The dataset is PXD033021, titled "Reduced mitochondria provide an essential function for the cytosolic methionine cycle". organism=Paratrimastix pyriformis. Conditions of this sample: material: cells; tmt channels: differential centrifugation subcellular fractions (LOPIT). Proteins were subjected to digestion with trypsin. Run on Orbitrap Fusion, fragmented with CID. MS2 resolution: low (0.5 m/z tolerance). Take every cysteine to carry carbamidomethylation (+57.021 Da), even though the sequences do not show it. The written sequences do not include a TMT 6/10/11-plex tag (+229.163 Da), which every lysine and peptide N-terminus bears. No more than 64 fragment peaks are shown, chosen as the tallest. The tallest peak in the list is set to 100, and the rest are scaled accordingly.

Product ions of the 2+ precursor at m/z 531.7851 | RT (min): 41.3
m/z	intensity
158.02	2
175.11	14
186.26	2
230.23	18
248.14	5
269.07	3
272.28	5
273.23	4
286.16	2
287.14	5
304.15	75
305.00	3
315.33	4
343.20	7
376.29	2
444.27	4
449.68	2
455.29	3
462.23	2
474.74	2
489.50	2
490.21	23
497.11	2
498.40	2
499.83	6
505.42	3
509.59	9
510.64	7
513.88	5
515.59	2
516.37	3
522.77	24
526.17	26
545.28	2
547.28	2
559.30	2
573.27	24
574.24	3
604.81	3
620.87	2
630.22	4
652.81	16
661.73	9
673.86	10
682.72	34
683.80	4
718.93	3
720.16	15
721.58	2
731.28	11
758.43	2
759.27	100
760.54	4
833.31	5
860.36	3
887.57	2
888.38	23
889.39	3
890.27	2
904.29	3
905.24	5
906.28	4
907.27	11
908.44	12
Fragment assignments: 175.11 -> y1, 304.15 -> y2, 490.21 -> y4, 720.16 -> y6, 343.20 -> b1, 444.27 -> b2, 573.27 -> b3, 630.22 -> b4, 759.27 -> b5, 888.38 -> b6, 286.16 -> y2-H2O, 287.14 -> y2-NH3, 315.33 -> a1, 545.28 -> a3, 860.36 -> a6, 522.77 -> parent-H2O 2+, 574.24 -> b3 M+1, 889.39 -> b6 M+1
Proposed sequence: LTEGEER, confident, 99%
Mods: only the fixed ones
Elemental formula: C41[13C]4H76N11[15N]O17
Intensity explained: 56%
Bonds covered: 6 of 6
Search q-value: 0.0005
Protein match: Trimethylguanosine synthase (PAPYR_1512, A0ABQ8UU17)
Residues: 252-258
Neutral mass: 1061.556 Da
Order taken from the database: none